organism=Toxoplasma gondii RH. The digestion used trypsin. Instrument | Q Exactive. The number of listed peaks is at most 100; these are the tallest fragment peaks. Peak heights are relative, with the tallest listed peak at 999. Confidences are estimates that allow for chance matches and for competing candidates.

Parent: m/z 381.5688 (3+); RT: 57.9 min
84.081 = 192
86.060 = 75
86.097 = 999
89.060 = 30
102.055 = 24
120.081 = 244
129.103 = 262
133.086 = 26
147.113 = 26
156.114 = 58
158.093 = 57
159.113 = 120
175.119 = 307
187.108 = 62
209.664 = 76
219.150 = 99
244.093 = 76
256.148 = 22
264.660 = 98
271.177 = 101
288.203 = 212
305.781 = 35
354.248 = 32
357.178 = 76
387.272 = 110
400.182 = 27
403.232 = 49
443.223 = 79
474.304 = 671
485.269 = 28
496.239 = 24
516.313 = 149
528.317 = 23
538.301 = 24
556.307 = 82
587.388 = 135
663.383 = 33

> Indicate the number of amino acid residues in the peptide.
A total of 10 residues.

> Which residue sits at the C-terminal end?
Arginine [R].

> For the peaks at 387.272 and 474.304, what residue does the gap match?
That is a gap of 87.032, so it matches serine (S) (residue mass 87.032).

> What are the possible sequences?
1. AKNELLSVLR	0.99

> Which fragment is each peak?
84.081 Imm-K-NH3 | 86.097 Imm-L/I | 102.055 Imm-E | 158.093 y1-NH3 | 159.113 internal SV-CO | 175.119 y1 | 187.108 internal SV | 244.093 internal NE | 271.177 y2-NH3 | 288.203 y2 | 357.178 internal NEL | 387.272 y3 | 443.223 b4 | 474.304 y4 | 485.269 internal KNEL | 528.317 a5 | 538.301 b5-H2O | 556.307 b5 | 587.388 y5

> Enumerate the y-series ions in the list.
y1, y2, y3, y4 and y5.